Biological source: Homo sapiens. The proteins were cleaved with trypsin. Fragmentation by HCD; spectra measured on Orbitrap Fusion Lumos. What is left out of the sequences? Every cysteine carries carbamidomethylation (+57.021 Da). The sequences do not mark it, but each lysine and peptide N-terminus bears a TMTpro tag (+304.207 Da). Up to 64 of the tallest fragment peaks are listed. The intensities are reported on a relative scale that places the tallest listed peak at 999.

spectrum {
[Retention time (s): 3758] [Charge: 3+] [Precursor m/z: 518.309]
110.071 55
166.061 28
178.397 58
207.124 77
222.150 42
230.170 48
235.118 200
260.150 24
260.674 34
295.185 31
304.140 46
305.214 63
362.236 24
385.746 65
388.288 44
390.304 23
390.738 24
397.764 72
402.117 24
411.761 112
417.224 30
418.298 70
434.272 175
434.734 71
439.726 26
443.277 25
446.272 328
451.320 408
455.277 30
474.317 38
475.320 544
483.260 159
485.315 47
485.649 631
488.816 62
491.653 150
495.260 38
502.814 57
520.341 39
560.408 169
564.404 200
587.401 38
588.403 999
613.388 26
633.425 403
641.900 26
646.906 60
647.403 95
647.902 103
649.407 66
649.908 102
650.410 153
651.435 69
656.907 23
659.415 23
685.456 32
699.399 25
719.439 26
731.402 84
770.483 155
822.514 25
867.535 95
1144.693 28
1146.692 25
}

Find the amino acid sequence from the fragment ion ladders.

The precursor sits at m/z 518.309 with charge 3+, so the neutral mass is 1551.905 Da.

y fragments, read from the C-terminus, starting with one water and one proton (19.018):
y1 451.320: +432.302 = K(+304.21)
y2 564.404: +113.084 = L/I
y3 731.402: +166.998 = S(+79.97)
From the final y ion to the full peptide (MH+): 821.51 = an unread stretch

Reading from the N-terminal end, the b series starts at a proton (1.007):
b1 418.298: +417.291 = L/I with the terminal +304.21
b2 475.320: +57.022 = G
b3 588.403: +113.083 = L/I
b4 685.456: +97.053 = P
b5 822.514: +137.058 = H
Interval from the last b ion to the full peptide (MH+ less H2O): 712.39 = an unread stretch

Answer: the peptide is IGLPHS(+79.97)IK, with calculated mass 1551.904 Da. The masses do not tell L from I, so that choice is not read from the ladders.

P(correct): 99%
Annotated peaks: 110.07 imm. H, 207.12 int(PH-28), 235.12 int(PH), 305.21 tag ion, 385.75 y_4-98^2, 390.30 a_1, 402.12 int(PHS(+79.97)), 411.76 b_5^2, 418.30 b_1, 434.27 y_5-98^2, 434.73 y_4^2, 446.27 b_6-98^2, 451.32 y_1, 475.32 b_2, 483.26 y_5^2, 485.65 parent-98^3, 495.26 b_6^2, 502.81 b_7-98^2, 560.41 a_3, 564.40 y_2, 588.40 b_3, 633.43 y_3-98, 685.46 b_4, 731.40 y_3, 770.48 y_4-98, 822.51 b_5, 867.54 y_5-98